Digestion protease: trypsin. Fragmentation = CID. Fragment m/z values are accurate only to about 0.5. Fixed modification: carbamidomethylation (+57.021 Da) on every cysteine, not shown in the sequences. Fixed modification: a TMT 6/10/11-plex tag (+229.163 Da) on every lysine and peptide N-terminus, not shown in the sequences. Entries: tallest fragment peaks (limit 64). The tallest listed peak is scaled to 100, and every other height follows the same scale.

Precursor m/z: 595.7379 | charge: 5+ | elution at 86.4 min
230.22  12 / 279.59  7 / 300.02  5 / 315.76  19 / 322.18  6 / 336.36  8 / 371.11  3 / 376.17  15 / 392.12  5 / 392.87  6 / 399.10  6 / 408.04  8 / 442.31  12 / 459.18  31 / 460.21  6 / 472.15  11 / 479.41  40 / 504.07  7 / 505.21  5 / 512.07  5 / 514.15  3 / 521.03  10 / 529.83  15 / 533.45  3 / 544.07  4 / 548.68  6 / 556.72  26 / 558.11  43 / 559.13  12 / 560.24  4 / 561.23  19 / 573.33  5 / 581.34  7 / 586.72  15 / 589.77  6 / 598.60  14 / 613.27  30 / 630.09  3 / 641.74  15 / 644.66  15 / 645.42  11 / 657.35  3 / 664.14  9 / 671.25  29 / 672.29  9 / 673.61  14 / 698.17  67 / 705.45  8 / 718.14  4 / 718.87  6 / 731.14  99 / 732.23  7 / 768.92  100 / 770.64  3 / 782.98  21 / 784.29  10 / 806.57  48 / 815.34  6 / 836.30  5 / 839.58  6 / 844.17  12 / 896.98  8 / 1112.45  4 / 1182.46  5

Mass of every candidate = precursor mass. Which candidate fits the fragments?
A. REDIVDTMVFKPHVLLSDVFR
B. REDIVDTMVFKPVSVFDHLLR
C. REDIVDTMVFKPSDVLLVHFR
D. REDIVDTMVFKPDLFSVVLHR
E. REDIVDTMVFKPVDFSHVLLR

Chosen: C (REDIVDTMVFKPSDVLLVHFR). In terms of matched b and y ions, the counts are 14 for A, 15 for B, 28 for C, 14 for D and 14 for E.

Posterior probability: 0.99
Assigned peaks: y2 at 322.18, y3 at 459.18, y3²⁺ at 230.22, y4 at 558.11, y4²⁺ at 279.59, y5 at 671.25, y6 at 784.29, y6²⁺ at 392.87, y7²⁺ at 442.31, y10 at 1182.46, y11²⁺ at 770.64, y12²⁺ at 844.17, y15³⁺ at 673.61, b3 at 630.09, b3²⁺ at 315.76, b6²⁺ at 479.41, b7²⁺ at 529.83, b9²⁺ at 644.66, b11²⁺ at 896.98, b11³⁺ at 598.60, b14³⁺ at 698.17, b15³⁺ at 731.14, b16³⁺ at 768.92, b17³⁺ at 806.57, b3-NH3 at 613.27, y3 iso1 at 460.21, y4 iso1 at 559.13, y5 iso1 at 672.29